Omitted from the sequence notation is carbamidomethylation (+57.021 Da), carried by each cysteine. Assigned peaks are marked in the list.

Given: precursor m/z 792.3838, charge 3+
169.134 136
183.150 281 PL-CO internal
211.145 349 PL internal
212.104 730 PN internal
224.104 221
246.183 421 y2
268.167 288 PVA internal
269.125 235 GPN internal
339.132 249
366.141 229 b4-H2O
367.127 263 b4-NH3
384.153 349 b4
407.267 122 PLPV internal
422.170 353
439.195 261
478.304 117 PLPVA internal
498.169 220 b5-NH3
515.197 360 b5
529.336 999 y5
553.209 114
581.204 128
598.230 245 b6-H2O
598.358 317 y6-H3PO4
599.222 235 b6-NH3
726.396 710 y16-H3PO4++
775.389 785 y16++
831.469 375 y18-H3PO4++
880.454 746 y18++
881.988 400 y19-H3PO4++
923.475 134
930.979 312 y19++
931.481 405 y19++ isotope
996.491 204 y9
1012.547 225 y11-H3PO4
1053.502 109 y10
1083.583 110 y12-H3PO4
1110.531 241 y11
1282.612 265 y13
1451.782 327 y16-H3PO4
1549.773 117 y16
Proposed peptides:
- DGPNMTPLPVATAGGGDKS[+79.9663]PSVVK 98%
PTMs: phosphorylation on S19
Bond coverage: 10 of 23
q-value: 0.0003

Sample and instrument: The sample was obtained from Caenorhabditis elegans. Sample conditions: material: whole animals, neuronal proteins labelled by TurboID; genotype: pan-neuronal pkc-1(A160E) gain of function; pan-neuronal TurboID; time: young adult; extract: streptavidin-enriched proteins, phosphopeptides. The sample was digested using trypsin. Data were collected with HCD fragmentation on Q Exactive HF.